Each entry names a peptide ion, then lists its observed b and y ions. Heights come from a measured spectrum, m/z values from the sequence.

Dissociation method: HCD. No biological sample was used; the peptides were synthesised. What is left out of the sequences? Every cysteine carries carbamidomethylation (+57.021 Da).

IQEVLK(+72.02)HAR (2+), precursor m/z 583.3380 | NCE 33
175.119   16 [y1]
242.150   36 [b2]
371.193   23 [b3]
383.215   15 [y3]
462.767   7 [y7^2]
470.261   6 [b4]
526.796   6 [y8^2]
583.331   82 [y4]
696.415   29 [y5]
795.484   34 [y6]
924.526   100 [y7]
1052.585   7 [y8]

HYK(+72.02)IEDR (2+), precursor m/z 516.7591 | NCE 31
175.119   64 [y1]
290.146   38 [y2]
301.130   66 [b2]
307.668   1 [b4^2]
366.698   2 [y5^2]
372.190   1 [b5^2]
419.188   12 [y3]
448.230   9 [y6^2]
501.246   13 [b3]
532.273   31 [y4]
614.330   8 [b4]
732.389   96 [y5]
743.372   8 [b5]
858.399   8 [b6]
895.452   100 [y6]

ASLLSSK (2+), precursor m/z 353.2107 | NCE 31
147.113   22 [y1]
159.076   54 [b2]
217.634   1 [y4^2]
234.145   28 [y2]
272.160   6 [b3]
274.176   8 [y5^2]
317.692   1 [y6^2]
321.177   75 [y3]
434.261   91 [y4]
547.345   100 [y5]
559.309   1 [b6]
634.377   78 [y6]

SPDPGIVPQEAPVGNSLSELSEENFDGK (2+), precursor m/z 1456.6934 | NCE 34
185.092   15 [b2]
204.134   30 [y2]
300.119   44 [b3]
319.161   23 [y3]
454.193   38 [b5]
466.230   19 [y4]
567.277   92 [b6]
580.273   20 [y5]
666.346   100 [b7]
709.315   20 [y6]
838.358   18 [y7]
925.390   29 [y8]
1038.474   27 [y9]
1091.537   18 [b11]
1254.548   23 [y11]
1625.729   16 [y15]
1821.850   22 [y17]